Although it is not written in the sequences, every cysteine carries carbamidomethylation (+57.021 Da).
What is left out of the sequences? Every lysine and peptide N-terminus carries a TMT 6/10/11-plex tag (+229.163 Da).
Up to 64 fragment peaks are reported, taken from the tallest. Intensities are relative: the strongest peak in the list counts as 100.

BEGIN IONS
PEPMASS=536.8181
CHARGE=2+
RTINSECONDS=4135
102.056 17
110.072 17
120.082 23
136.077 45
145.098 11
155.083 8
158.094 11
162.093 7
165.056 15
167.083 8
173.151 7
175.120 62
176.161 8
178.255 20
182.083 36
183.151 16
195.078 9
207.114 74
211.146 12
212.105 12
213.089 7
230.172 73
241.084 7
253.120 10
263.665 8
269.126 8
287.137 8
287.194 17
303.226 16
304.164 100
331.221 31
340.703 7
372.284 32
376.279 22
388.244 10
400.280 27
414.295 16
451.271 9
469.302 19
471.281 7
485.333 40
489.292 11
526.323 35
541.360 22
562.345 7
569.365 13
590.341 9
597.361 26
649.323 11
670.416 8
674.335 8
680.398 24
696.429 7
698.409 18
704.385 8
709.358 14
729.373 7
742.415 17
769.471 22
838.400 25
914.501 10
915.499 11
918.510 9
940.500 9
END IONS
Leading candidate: TPLIDER
ID confidence: fair
Fragment assignments: y2 at 304.164, cleaved tag at 230.172, y1 at 175.120, b1 at 331.221, a2 at 400.280, b5 at 769.471, b3 at 541.360, imm(E) at 102.056, y6 at 742.415, a1 at 303.226, y1-NH3 at 158.094, y2-NH3 at 287.137

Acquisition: Source species: Desulfitobacterium hafniense DCB-2. Desulfitobacterium hafniense strain DCB-2 was grown in six conditions (pyruvate fermentation and five respiratory combinations of electron donors: pyruvate, lactate, H2; and acceptors: fumarate, the organohalide 3-chloro-4-hydroxyphenylacetate) to identify proteins linked to each energy metabolism. Triplicate cultures (18 samples) were split over two TMT10plex sets with a pooled bridge channel, each set fractionated into 12 OFF-Gel fractions. Conditions of this sample: strain: DCB-2; material: cells; extract: OFF-Gel peptide fraction; fraction: 01. Digestion protease: trypsin. The mass spectrometer used was Orbitrap Fusion Lumos, with HCD as the fragmentation method.